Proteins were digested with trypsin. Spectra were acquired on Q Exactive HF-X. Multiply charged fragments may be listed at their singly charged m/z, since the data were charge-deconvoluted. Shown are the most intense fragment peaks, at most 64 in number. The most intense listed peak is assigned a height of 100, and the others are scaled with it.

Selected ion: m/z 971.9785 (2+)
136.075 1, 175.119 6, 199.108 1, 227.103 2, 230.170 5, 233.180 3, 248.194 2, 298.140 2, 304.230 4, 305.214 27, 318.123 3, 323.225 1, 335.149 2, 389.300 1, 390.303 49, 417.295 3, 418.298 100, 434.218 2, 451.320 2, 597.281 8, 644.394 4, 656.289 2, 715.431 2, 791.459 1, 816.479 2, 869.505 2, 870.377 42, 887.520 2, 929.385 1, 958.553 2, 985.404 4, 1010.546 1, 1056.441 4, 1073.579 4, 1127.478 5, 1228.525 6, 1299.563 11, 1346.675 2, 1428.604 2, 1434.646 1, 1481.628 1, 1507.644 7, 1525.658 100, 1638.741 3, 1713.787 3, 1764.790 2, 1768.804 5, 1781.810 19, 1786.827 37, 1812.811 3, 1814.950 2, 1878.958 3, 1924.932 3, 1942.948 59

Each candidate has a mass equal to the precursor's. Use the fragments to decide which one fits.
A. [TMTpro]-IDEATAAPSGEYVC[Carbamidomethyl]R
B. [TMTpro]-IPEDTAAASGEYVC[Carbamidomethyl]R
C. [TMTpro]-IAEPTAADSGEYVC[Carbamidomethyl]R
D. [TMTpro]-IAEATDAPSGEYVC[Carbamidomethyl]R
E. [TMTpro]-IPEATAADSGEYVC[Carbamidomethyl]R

E, which is [TMTpro]-IPEATAADSGEYVC[Carbamidomethyl]R. How many b and y ions does each candidate match? 10 for A, 13 for B, 18 for C, 10 for D and 20 for E.

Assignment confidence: 0.99
Explained peaks: immonium Y at 136.075, y1 at 175.119, internal PE-28 at 199.108, internal PE at 227.103, internal PEA at 298.140, whole tag at 305.214, y2-17 at 318.123, y2 at 335.149, a1 at 390.303, b1 at 418.298, y3 at 434.218, y4 at 597.281, b3 at 644.394, b4 at 715.431, b5 at 816.479, b6-18 at 869.505, y7 at 870.377, b6 at 887.520, b7 at 958.553, y8 at 985.404, y9 at 1056.441, b8 at 1073.579, y10 at 1127.478, y11 at 1228.525, y12 at 1299.563, b11 at 1346.675, y13 at 1428.604, y14-18 at 1507.644, y14 at 1525.658, precursor at 1942.948